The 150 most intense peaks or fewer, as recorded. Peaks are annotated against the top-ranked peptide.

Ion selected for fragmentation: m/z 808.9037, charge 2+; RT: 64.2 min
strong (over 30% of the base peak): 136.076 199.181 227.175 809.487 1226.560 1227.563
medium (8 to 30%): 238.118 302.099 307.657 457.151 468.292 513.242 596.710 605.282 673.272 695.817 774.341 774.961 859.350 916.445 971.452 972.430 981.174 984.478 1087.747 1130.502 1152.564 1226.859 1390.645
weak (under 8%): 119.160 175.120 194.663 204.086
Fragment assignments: 1227.563 -> y11, 227.175 -> b2, 199.181 -> a2, 136.076 -> imm Y, 695.817 -> y12++, 1130.502 -> y10, 673.272 -> y6, 972.430 -> y8, 859.350 -> y7, 605.282 -> y11-H2O++, 513.242 -> y5
Candidate: IIYPGTLWC[+57.0215]GHGN[+0.9840]K (prob. 70%); anything else (prob. 30%)
Neutral mass: 1615.793 Da

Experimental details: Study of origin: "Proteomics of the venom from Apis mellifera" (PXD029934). The origin of the sample is Apis mellifera. Proteins were subjected to digestion with trypsin. Tandem mass spectra were obtained on Q Exactive HF-X.